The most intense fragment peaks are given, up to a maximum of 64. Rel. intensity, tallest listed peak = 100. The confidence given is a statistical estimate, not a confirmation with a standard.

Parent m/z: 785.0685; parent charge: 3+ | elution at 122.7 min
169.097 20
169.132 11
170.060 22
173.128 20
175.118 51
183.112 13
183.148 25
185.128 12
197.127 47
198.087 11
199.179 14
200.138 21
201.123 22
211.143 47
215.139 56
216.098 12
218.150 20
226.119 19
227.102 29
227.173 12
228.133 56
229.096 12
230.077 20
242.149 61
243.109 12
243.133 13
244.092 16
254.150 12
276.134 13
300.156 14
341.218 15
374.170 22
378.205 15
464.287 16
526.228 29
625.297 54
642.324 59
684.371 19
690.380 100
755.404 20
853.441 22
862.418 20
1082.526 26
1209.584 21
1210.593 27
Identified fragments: 218.150 [y2] | 464.287 [y4] | 690.380 [y6] | 853.441 [y7] | 1082.526 [y9] | 1210.593 [y10] | 642.324 [b6] | 755.404 [b7] | 200.138 [y2-H2O] | 201.123 [y2-NH3] | 526.228 [b5-NH3] | 625.297 [b6-NH3] | 341.218 [QVL internal] | 374.170 [PEF internal]
Match: QATNQVLQLFQDNYPEFVAK
Match confidence: probable, 90%
Mods: none; Theoretical neutral mass: 2352.1750 Da; Precursor mass error: +3.7 ppm; Explained intensity: 38%; Protein's organism: Glycine max; Neutral mass: 2352.184 Da

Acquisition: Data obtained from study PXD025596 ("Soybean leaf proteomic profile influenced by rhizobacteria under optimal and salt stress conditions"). The specimen is from Glycine max. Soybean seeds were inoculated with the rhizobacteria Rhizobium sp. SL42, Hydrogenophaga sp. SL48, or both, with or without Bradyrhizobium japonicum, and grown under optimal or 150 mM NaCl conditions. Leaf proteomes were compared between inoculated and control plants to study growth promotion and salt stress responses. Conditions of this sample: material: leaf; setting: growth chamber, vermiculite; time: 28 days after planting. Digest: trypsin. The instrument used was Q Exactive HF.